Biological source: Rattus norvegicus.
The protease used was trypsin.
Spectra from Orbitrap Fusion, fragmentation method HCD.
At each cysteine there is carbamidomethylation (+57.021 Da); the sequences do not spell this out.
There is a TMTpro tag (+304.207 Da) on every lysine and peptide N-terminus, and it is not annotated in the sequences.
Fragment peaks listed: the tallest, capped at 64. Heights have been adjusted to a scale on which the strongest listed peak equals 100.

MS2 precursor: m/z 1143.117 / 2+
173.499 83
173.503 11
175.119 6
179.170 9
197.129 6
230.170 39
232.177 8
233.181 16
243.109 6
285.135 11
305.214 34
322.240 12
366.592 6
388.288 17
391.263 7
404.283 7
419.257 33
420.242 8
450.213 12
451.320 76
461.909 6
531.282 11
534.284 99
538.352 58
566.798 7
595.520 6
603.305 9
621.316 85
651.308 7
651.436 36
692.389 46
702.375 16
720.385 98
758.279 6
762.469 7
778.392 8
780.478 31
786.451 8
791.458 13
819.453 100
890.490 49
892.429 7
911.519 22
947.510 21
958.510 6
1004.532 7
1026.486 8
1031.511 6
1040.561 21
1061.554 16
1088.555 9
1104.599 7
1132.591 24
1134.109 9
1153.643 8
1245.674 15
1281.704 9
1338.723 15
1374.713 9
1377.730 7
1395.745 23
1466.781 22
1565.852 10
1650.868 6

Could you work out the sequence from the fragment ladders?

Precursor at m/z 1143.117 and 2+, hence neutral mass 2284.219 Da.

y ladder, starting at 19.018 for water plus a proton, read from the C-terminus:
y1 451.320: +432.302 = K(+304.21)
y2 538.352: +87.032 = S
y3 651.436: +113.084 = L/I
y4 780.478: +129.042 = E
y5 911.519: +131.041 = M
y6 1040.561: +129.042 = E
y7 1153.643: +113.082 = L/I
y ion 1281.704: +128.061 = a gap (could be Q, or A + G, in either order)
y ion 1338.723: +57.019 = G
y ion 1395.745: +57.022 = G
y ion 1466.781: +71.036 = A
y ion 1565.852: +99.071 = V
Final y -> MH+: 719.37 = an unread stretch

From a start of one proton (1.007), the b ions read from the N-terminal end:
b1 419.257: +418.250 = N with the terminal +304.21
b2 534.284: +115.027 = D
b3 621.316: +87.032 = S
b4 720.385: +99.069 = V
b5 819.453: +99.068 = V
b6 890.490: +71.037 = A
b7 947.510: +57.020 = G
b8 1004.532: +57.022 = G
b9 1061.554: +57.022 = G
b10 1132.591: +71.037 = A
b11 1245.674: +113.083 = L/I
b12 1374.713: +129.039 = E

Assigned peptide NDSVVAGGGAIEMELSK, theoretical mass 2284.223 Da. The steps do not tell L from I, so the letters chosen there are not shown by the ladders.

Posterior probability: 0.99
Marked peaks: int. AGGG (243.109); whole tag (305.214); a1 (391.263); b1 (419.257); y1 (451.320); b2 (534.284); y2 (538.352); b3-H2O (603.305); b3 (621.316); y3 (651.436); a4 (692.389); b4-H2O (702.375); b4 (720.385); y4-H2O (762.469); y4 (780.478); a5 (791.458); b5 (819.453); b6 (890.490); y5 (911.519); b7 (947.510); b8 (1004.532); y6 (1040.561); b9 (1061.554); a10 (1104.599); b10 (1132.591); p-H2O²⁺ (1134.109); y7 (1153.643); b11 (1245.674); y9 (1281.704); y10 (1338.723); b12 (1374.713); y11-H2O (1377.730); y11 (1395.745); y12 (1466.781); y13 (1565.852)